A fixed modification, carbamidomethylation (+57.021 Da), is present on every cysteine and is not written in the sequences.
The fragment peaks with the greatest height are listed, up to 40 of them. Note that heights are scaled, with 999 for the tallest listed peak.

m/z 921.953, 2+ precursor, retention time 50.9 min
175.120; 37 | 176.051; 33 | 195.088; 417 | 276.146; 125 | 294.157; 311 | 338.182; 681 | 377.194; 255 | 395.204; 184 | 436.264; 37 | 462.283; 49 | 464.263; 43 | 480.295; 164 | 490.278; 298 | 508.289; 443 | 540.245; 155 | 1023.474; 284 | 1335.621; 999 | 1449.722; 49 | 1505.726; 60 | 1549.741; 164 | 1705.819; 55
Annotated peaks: y1 +R = 175.120 | y2 +Y = 338.182 | y4 +SD = 540.245 | y9 = 1023.474 | y12 +PNT = 1335.621 | y14 +TL = 1549.741 | b2 +HG = 195.088 | b3 +V = 294.157 | b4 +T = 395.204 | b5 +L = 508.289 | b15 = 1505.726 | b3-H2O = 276.146 | b4-H2O = 377.194 | b5-H2O = 490.278 | a5 = 480.295
Best candidate: HGVTLPNTPGTIDSDYR, probability 99%
Calculated monoisotopic mass: 1841.8908 Da
Bonds covered: 8 of 16
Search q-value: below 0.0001
From protein: Deoxyuridine 5'-triphosphate nucleotidohydrolase (dut, A1B3E5)
Position in protein: 79-95
Organism: Paracoccus denitrificans
Measured neutral mass: 1841.891 Da

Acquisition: Source organism: Paracoccus denitrificans PD1222. Conditions of this sample: strain: PD1222; material: cells; time: mid-exponential phase; extract: SDS lysate, tryptic peptides (SP3). Digest: trypsin. MS/MS acquired on Q Exactive.